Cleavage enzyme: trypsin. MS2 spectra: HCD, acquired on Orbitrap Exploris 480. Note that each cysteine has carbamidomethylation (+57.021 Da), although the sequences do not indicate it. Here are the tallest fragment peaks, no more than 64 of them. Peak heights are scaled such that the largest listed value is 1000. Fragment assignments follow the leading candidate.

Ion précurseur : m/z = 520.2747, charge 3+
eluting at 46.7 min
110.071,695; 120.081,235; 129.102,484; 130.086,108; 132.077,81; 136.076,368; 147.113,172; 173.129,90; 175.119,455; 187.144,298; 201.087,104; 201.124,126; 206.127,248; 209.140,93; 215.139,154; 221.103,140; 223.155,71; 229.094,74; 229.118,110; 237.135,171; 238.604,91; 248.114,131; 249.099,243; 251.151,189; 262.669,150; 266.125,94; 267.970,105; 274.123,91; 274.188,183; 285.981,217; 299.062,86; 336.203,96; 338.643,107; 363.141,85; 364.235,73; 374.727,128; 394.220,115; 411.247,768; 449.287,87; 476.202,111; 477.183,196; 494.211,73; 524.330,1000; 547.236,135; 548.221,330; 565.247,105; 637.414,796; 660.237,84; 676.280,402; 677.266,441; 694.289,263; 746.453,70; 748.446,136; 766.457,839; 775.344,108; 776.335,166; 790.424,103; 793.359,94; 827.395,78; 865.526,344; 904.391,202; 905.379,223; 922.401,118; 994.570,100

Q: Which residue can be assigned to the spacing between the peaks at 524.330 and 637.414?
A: The step is 113.084; leucine or isoleucine (L/I) has residue mass 113.084 and matches it.

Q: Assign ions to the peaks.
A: 524.330 [y4+]; 766.457 [y6+]; 637.414 [y5+]; 411.247 [y3+]; 110.071 [immonium H]; 175.119 [y1+]; 677.266 [b6-NH3+]; 676.280 [b6-H2O+]; 865.526 [y7+]; 548.221 [b5-NH3+]; 694.289 [b6+]; 206.127 [y3++]; 249.099 [b2-NH3+]; 905.379 [b8-NH3+]; 904.391 [b8-H2O+]; 477.183 [b4-NH3+]; 251.151 [int IH]; 274.188 [y2+]; 237.135 [int HV]; 776.335 [b7-NH3+]; 262.669 [y4++]; 748.446 [y6-H2O+]; 547.236 [b5-H2O+]; 248.114 [b2-H2O+]; 374.727 [y6-H2O++]; 201.124 [int EV-CO]; 922.401 [b8+]; 394.220 [y3-NH3+]; 476.202 [b4-H2O+]; 229.118 [int EV]; 775.344 [b7-H2O+]; 338.643 [b6-H2O++]; 565.247 [b5+]; 201.087 [int AE]; 994.570 [y8+]; 266.125 [b2+]; 793.359 [b7+]; 209.140 [int HV-CO]; 274.123 [b5-H2O++]; 238.604 [b4-H2O++]; 363.141 [b3-NH3+]; 229.094 [int NN]; 364.235 [int IIH]; 494.211 [b4+]; 223.155 [int IH-CO]

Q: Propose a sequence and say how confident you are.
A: QHNNAEVEIIHVR
P(correct): 99%
Other candidates: -

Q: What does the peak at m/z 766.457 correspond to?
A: m/z 766.457 is due to y6+, that is, the last 6 residues (EIIHVR), charge 1+.

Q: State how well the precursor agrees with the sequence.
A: The calculated m/z is 520.2743, so the error is +0.7 ppm.

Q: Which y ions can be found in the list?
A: y1, y2, y3, y4, y5, y6, y7 and y8.